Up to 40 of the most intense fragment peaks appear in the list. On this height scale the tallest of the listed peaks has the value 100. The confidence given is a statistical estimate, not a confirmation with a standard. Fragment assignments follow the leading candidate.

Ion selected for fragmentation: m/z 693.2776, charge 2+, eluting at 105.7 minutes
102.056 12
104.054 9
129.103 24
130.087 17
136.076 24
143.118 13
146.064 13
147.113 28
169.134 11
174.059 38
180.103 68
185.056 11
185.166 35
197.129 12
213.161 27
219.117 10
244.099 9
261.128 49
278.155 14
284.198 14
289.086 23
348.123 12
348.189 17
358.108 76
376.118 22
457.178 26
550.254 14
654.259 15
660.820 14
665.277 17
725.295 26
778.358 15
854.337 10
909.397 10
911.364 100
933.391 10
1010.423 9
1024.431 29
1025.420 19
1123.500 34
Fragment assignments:
m/z 147.11: y1+
m/z 278.16: y2+
m/z 654.26: y5+
m/z 725.30: y6+
m/z 854.34: y7+
m/z 911.36: y8+
m/z 1010.42: y9+
m/z 129.10: y1-H2O+
m/z 130.09: y1-NH3+
m/z 261.13: y2-NH3+
m/z 457.18: b4-H2O+
m/z 348.12: int(TDM)
m/z 102.06: immonium E
m/z 104.05: immonium M
Candidate: (carb)-MNSVGEAC(cam)TDMK
Certainty: 90%
PTMs: carbamylation on the N-terminus and carbamidomethylation on C8 | Molecular formula: C52H88N16O22S3 | Mass error: -1.1 ppm | Matched intensity: 37% | Source protein: TP53-regulated inhibitor of apoptosis 1 (TRIAP1, O43715) | Location: 1-12 | Taxon: Homo sapiens
Further peaks fit a co-eluting peptide: IM(ox)VDMLDSDGSGK/2 at m/z 692.31, with y4+ 348.19, y7+ 665.28, y8+ 778.36, y9+ 909.40, y10+ 1024.43, y11+ 1123.50

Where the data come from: The material is from Homo sapiens. Experimental condition: material: colorectal tissue, microdissected cells (FFPE); clinical group: adenoma. Digestion enzyme: trypsin. Which fragmentation method? HCD.